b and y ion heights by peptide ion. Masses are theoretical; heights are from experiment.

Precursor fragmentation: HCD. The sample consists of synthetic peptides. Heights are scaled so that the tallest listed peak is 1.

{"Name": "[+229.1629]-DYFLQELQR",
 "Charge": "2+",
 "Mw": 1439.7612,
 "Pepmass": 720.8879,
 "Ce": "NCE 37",
 "mz_values": [175.119, 303.178, 345.197, 416.262, 508.260, 545.304, 655.329, 673.363, 768.413, 786.447, 896.472, 933.515, 1025.514, 1096.579, 1138.598, 1266.657],
 "intensity_values": [0.82, 0.11, 0.86, 0.42, 0.50, 0.13, 1.00, 0.17, 0.73, 0.27, 0.55, 0.30, 0.76, 0.97, 0.17, 0.12],
 "label": ["y(1)", "y(2)", "b(1)", "y(3)", "b(2)", "y(4)", "b(3)", "y(5)", "b(4)", "y(6)", "b(5)", "y(7)", "b(6)", "y(8)", "b(7)", "b(8)"]}

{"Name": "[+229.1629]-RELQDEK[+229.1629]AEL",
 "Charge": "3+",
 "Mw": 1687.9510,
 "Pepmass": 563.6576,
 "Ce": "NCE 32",
 "mz_values": [132.102, 193.639, 258.161, 314.703, 332.182, 378.732, 436.245, 500.767, 628.398, 679.396, 689.440, 714.914, 756.457, 818.482, 871.484, 933.509, 1000.526, 1174.652],
 "intensity_values": [0.07, 0.05, 0.13, 0.04, 0.03, 0.14, 1.00, 0.13, 0.05, 0.07, 0.13, 0.06, 0.03, 0.26, 0.06, 0.06, 0.02, 0.04],
 "label": ["y(1)", "b(1) 2+", "b(2) 2+", "b(3) 2+", "y(3)", "b(4) 2+", "b(5) 2+", "b(6) 2+", "b(3)", "b(7) 2+", "y(4)", "b(8) 2+", "b(4)", "y(5)", "b(5)", "y(6)", "b(6)", "y(8)"]}

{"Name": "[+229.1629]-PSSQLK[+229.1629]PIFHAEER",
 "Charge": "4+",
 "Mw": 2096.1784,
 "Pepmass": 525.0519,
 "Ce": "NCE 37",
 "mz_values": [175.119, 304.162, 321.154, 394.688, 414.255, 433.204, 499.756, 501.287, 504.241, 531.989, 550.347, 555.668, 598.874, 629.346, 641.300, 655.416, 678.385, 728.950, 734.927, 742.430, 788.369, 885.989, 901.453, 998.505],
 "intensity_values": [0.38, 0.19, 0.22, 0.06, 0.07, 0.10, 0.07, 0.10, 0.29, 0.03, 1.00, 0.01, 0.03, 0.36, 0.30, 0.36, 0.10, 0.28, 0.03, 0.06, 0.26, 0.03, 0.04, 0.30],
 "label": ["y(1)", "y(2)", "y(5) 2+", "y(6) 2+", "b(2)", "y(3)", "y(8) 2+", "b(3)", "y(4)", "b(10) 3+", "b(6) 2+", "b(11) 3+", "b(7) 2+", "b(4)", "y(5)", "b(8) 2+", "y(9) 2+", "b(9) 2+", "y(10) 2+", "b(5)", "y(6)", "y(13) 2+", "y(7)", "y(8)"]}

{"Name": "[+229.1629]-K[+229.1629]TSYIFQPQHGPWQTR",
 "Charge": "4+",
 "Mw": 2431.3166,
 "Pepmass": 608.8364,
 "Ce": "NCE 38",
 "mz_values": [175.119, 276.167, 294.218, 344.182, 344.742, 388.258, 404.225, 412.207, 441.222, 469.789, 526.331, 553.778, 563.656, 582.663, 587.428, 590.305, 599.865, 615.014, 663.895, 687.357, 712.421, 744.379, 775.508, 776.450, 881.438, 938.571, 1009.496, 1051.655, 1106.549, 1198.724, 1326.782],
 "intensity_values": [0.10, 0.04, 0.02, 0.03, 0.03, 0.12, 0.05, 0.02, 0.17, 0.60, 1.00, 0.05, 0.02, 0.04, 0.01, 0.06, 0.70, 0.01, 0.71, 0.29, 0.03, 0.58, 0.01, 0.06, 0.24, 0.04, 0.03, 0.04, 0.08, 0.03, 0.02],
 "label": ["y(1)", "y(2)", "b(1) 2+", "y(5) 2+", "b(2) 2+", "b(3) 2+", "y(3)", "y(10) 3+", "y(7) 2+", "b(4) 2+", "b(5) 2+", "y(9) 2+", "b(10) 3+", "b(11) 3+", "b(1)", "y(4)", "b(6) 2+", "b(12) 3+", "b(7) 2+", "y(5)", "b(8) 2+", "y(6)", "b(3)", "b(9) 2+", "y(7)", "b(4)", "y(8)", "b(5)", "y(9)", "b(6)", "b(7)"]}

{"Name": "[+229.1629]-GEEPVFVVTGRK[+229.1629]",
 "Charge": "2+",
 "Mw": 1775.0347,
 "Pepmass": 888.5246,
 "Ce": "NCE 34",
 "mz_values": [287.192, 376.276, 416.234, 444.795, 532.377, 545.277, 589.398, 616.390, 642.330, 680.911, 690.446, 700.890, 741.398, 789.514, 987.535, 1035.651, 1086.603, 1134.720, 1231.772, 1360.815, 1400.774, 1489.858],
 "intensity_values": [0.23, 0.51, 0.71, 0.02, 0.05, 0.87, 0.11, 0.20, 0.23, 0.05, 0.10, 0.06, 0.32, 0.17, 0.30, 0.28, 0.14, 0.08, 1.00, 0.22, 0.07, 0.07],
 "label": ["b(1)", "y(1)", "b(2)", "y(6) 2+", "y(2)", "b(3)", "y(3)", "y(9) 2+", "b(4)", "y(10) 2+", "y(4)", "b(11) 2+", "b(5)", "y(5)", "b(7)", "y(7)", "b(8)", "y(8)", "y(9)", "y(10)", "b(11)", "y(11)"]}

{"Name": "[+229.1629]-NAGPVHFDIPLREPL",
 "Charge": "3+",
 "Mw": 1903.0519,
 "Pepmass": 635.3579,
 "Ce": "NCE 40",
 "mz_values": [132.102, 229.155, 344.213, 362.721, 403.230, 415.250, 472.272, 476.764, 514.298, 534.277, 569.324, 590.819, 618.840, 627.382, 668.393, 724.435, 805.452, 837.519, 952.546, 1067.547, 1099.615, 1236.674],
 "intensity_values": [0.02, 0.12, 0.15, 0.02, 0.28, 0.22, 0.91, 0.03, 0.05, 0.35, 0.21, 0.02, 0.02, 0.05, 1.00, 0.53, 0.03, 0.41, 0.17, 0.01, 0.16, 0.03],
 "label": ["y(1)", "y(2)", "b(1)", "y(6) 2+", "b(6) 2+", "b(2)", "b(3)", "b(7) 2+", "y(4)", "b(8) 2+", "b(4)", "b(9) 2+", "y(10) 2+", "y(5)", "b(5)", "y(6)", "b(6)", "y(7)", "y(8)", "b(8)", "y(9)", "y(10)"]}

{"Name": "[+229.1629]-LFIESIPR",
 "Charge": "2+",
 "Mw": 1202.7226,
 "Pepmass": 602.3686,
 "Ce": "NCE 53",
 "mz_values": [175.119, 272.172, 343.254, 385.256, 472.288, 490.323, 601.330, 603.407, 714.414, 732.449, 819.481, 861.483],
 "intensity_values": [0.65, 0.62, 1.00, 0.05, 0.18, 0.88, 0.03, 0.28, 0.02, 0.24, 0.04, 0.02],
 "label": ["y(1)", "y(2)", "b(1)", "y(3)", "y(4)", "b(2)", "y(5)", "b(3)", "y(6)", "b(4)", "b(5)", "y(7)"]}

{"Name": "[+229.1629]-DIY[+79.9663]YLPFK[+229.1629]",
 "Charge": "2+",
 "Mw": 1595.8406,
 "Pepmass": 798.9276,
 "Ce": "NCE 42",
 "mz_values": [345.197, 376.276, 458.281, 523.344, 620.397, 701.311, 733.481, 864.374, 896.544, 977.458, 1139.574, 1252.658],
 "intensity_values": [0.97, 0.50, 0.41, 0.13, 1.00, 0.42, 0.13, 0.32, 0.04, 0.15, 0.01, 0.01],
 "label": ["b(1)", "y(1)", "b(2)", "y(2)", "y(3)", "b(3)", "y(4)", "b(4)", "y(5)", "b(5)", "y(6)", "y(7)"]}

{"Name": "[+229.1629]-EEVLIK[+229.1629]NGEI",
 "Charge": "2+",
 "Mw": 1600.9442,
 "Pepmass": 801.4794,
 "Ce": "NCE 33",
 "mz_values": [359.213, 488.255, 585.879, 587.324, 642.900, 671.411, 700.408, 735.932, 789.467, 813.492, 902.551, 1015.635, 1114.703, 1243.746],
 "intensity_values": [0.30, 0.39, 0.34, 0.31, 0.30, 0.33, 0.42, 1.00, 0.36, 0.40, 0.21, 0.24, 0.09, 0.08],
 "label": ["b(1)", "b(2)", "b(6) 2+", "b(3)", "b(7) 2+", "b(8) 2+", "b(4)", "b(9) 2+", "y(5)", "b(5)", "y(6)", "y(7)", "y(8)", "y(9)"]}

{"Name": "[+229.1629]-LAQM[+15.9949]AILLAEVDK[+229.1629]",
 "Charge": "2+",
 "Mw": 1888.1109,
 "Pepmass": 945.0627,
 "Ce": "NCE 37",
 "mz_values": [343.254, 376.276, 414.291, 491.303, 542.350, 590.371, 689.385, 719.414, 760.422, 790.451, 873.507, 903.535, 986.591, 1016.619, 1099.675, 1129.703, 1170.712, 1200.740, 1299.754, 1513.850],
 "intensity_values": [0.45, 1.00, 0.39, 0.20, 0.36, 0.24, 0.08, 0.18, 0.14, 0.30, 0.14, 0.26, 0.11, 0.30, 0.07, 0.13, 0.04, 0.16, 0.04, 0.04],
 "label": ["b(1)", "y(1)", "b(2)", "y(2)", "b(3)", "y(3)", "b(4)", "y(4)", "b(5)", "y(5)", "b(6)", "y(6)", "b(7)", "y(7)", "b(8)", "y(8)", "b(9)", "y(9)", "b(10)", "b(12)"]}